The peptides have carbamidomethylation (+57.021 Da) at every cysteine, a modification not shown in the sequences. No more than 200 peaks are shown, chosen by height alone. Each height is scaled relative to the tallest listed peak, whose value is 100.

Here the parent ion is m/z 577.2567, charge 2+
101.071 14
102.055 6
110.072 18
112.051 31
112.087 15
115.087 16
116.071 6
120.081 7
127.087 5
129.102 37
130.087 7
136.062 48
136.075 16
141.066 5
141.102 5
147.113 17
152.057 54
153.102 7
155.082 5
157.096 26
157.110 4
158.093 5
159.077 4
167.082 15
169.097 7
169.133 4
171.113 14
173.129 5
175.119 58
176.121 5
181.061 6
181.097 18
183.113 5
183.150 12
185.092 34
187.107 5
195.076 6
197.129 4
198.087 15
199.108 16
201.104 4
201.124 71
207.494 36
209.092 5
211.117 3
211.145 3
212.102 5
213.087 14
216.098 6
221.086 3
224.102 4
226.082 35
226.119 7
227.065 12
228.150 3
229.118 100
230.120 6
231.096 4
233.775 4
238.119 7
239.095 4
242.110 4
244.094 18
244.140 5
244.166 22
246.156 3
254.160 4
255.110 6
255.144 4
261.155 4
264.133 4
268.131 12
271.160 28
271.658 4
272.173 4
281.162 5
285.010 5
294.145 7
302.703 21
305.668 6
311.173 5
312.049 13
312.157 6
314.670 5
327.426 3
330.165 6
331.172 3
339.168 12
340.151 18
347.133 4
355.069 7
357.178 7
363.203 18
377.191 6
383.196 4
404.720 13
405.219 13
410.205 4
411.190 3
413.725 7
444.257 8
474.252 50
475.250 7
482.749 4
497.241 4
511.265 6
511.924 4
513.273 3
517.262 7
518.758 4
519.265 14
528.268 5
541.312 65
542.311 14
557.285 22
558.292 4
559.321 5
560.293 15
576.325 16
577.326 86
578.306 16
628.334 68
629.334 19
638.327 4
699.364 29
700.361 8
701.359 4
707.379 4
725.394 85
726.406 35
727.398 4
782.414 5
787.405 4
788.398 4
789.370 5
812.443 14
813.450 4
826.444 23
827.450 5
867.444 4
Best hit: QDLAAT(+79.97)PMAR
Confidence: 99%
Alternative assignments: nothing close
Mods: phosphorylation on T6
Calculated monoisotopic mass: 1152.4999 Da
Error: -0.9 ppm
Share of listed intensity explained: 24%
Bonds covered: 6 of 9
Protein: Mediator complex subunit 15 KIX domain-containing protein (NCU00124, U9W4U5)
Residues: 1398-1407
Protein's organism: Neurospora crassa
Neutral mass: 1152.499 Da
Stretches of unproven order: Q1-D2, A4-T6
What each peak is: a1 = 101.071, R-NH3 immonium = 112.087, y1-H2O = 157.110, y1-NH3 = 158.093, y1 = 175.119, y1 iso1 = 176.121, a2 = 216.098, b2-H2O = 226.082, b2-NH3 = 227.065, b2 = 244.094, y2 = 246.156, y6-H3PO4++ = 314.670, b3-H2O = 339.168, b3-NH3 = 340.151, b3 = 357.178, y3 = 377.191, b4-H2O = 410.205, b4-NH3 = 411.190, y4 = 474.252, precursor-H3PO4++ = 528.268, y5-H3PO4 = 557.285, y5-H3PO4 iso1 = 558.292, y6-H3PO4 = 628.334, y6-H3PO4 iso1 = 629.334, y7-H3PO4 = 699.364, y7-H3PO4 iso1 = 700.361, y7-H3PO4 iso2 = 701.359, y8-H3PO4 = 812.443, y8-H3PO4 iso1 = 813.450

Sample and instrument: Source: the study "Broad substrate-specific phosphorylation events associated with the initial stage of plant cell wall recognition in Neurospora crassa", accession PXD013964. The sample comes from Neurospora crassa. Digest: trypsin. Instrument: Q Exactive.